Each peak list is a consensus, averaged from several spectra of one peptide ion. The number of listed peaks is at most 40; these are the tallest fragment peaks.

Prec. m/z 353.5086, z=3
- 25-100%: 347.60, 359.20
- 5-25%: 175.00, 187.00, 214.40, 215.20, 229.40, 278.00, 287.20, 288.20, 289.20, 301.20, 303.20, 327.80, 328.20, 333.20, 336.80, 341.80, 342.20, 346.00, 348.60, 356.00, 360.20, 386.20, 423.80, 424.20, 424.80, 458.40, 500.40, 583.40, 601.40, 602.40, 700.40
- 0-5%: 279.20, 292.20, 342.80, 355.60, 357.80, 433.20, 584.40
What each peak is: 288.20 (y2); 601.40 (y5); 301.20 (y5 2+); 700.40 (y6); 187.00 (b2); 359.20 (b4); 386.20 (b8 2+); 583.40 (y5-H2O); 341.80 (y6-H2O 2+); 347.60 (precursor-H2O 3+); 360.20 (b4 13C); 584.40 (y5-H2O 13C); 602.40 (y5 13C)
Proposed peptide: GEGDVPESLR, confident, 99%
Modifications: none
Monoisotopic mass: 1057.5040 Da
Intensity explained: 57%
Backbone bonds with an ion: 4 of 9

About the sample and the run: Sample from Danio rerio. Spectra were acquired by CID fragmentation. Fragment masses are of low resolution, good to about 0.5 m/z.